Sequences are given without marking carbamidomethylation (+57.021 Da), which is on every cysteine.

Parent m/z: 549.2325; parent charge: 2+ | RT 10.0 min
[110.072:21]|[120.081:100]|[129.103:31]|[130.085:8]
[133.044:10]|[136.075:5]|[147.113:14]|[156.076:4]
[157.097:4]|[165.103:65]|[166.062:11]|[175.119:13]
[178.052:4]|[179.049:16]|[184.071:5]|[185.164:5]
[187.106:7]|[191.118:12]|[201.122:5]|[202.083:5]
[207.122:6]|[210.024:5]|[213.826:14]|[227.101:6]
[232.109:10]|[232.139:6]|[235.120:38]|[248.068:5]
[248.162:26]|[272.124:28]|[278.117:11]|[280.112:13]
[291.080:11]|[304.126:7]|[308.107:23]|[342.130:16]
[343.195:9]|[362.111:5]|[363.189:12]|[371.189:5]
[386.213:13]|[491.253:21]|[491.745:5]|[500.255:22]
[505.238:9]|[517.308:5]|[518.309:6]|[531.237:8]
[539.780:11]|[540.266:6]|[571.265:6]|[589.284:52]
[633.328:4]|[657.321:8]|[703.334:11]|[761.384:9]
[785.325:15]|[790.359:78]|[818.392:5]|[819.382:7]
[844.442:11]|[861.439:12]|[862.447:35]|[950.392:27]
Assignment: FCSNPEDTK
Confidence in the match: confident
Matched intensity: 43%
Source protein: ferroxidase (hephl1a, X1WD76)
Protein's organism: Danio rerio
Fragment annotation:
| m/z | ion |
|---|---|
| 147.113 | y1+ |
| 248.162 | y2+ |
| 363.189 | y3+ |
| 589.284 | y5+ |
| 703.334 | y6+ |
| 790.359 | y7+ |
| 950.392 | y8+ |
| 308.107 | b2+ |
| 129.103 | y1-H2O+ |
| 130.085 | y1-NH3+ |
| 280.112 | a2+ |
| 342.130 | int PED |
| 120.081 | immonium F |
| 133.044 | immonium C(cam) |

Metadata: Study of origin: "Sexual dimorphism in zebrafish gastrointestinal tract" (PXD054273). In terms of species, the sample is from Danio rerio. Sample details: material: gastrointestinal tract. Protein digestion was performed with trypsin. Spectra were acquired by HCD fragmentation; the instrument was Q Exactive HF.